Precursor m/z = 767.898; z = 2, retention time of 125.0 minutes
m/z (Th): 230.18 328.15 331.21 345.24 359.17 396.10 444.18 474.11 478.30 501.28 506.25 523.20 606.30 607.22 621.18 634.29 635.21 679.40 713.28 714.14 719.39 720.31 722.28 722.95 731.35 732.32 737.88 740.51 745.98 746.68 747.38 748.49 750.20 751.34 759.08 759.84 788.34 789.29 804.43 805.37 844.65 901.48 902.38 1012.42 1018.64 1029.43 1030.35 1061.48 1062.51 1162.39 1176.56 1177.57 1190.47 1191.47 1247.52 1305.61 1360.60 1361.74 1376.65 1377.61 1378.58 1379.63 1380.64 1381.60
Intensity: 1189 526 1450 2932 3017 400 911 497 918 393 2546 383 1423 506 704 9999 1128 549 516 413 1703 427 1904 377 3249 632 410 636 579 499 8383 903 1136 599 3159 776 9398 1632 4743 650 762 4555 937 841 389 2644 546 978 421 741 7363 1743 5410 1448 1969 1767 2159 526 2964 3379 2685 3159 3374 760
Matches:
#1 [+229.1629]-EFQIGPC[+57.0215]EGIR, very strong, 99%
Theoretical neutral mass: 1533.7813 Da
Intensity explained: 72%
From protein: Glutamine synthetase (Glul, P15105)
Protein positions: 203-213
Neutral mass: 1533.781 Da
Termini: one end was not made by the enzyme
Order taken from the database: Q3-I4, P6-C7
Labelled peaks:
328.15	y3-NH3+
331.21	a1+
345.24	y3+
359.17	b1+
474.11	y4+
478.30	a2+
506.25	b2+
606.30	a3+
634.29	y5+ or b3+
713.28	y6-H2O+
719.39	a4+
731.35	y6+
732.32	y6+ M+1
747.38	b4+
748.49	b4+ M+1
759.08	precursor-H2O++
788.34	y7+
789.29	y7+ M+1
804.43	b5+
805.37	b5+ M+1
901.48	y8+ or b6+
1012.42	y9-NH3+
1029.43	y9+
1030.35	y9+ M+1
1061.48	b7+
1062.51	b7+ M+1
1176.56	y10+
1177.57	y10+ M+1
1190.47	b8+
1191.47	b8+ M+1
1247.52	b9+
1360.60	b10+
1361.74	b10+ M+1

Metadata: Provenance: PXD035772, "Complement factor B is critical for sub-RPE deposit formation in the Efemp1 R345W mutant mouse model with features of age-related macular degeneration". Sampled organism(s): Mus musculus. The study tests whether alternative complement pathway factor B (Cfb) is needed for sub-RPE deposit formation in Efemp1 R345W knock-in mice, a model with features of age-related macular degeneration. Eye proteomes from aged mice of different genotypes were compared by TMT11 multiplexed quantitative proteomics. All runs are fractions of one pooled labelled sample. The proteins had been digested by trypsin. Measured on Orbitrap Fusion Lumos (CID). MS2 resolution: low (0.5 m/z tolerance).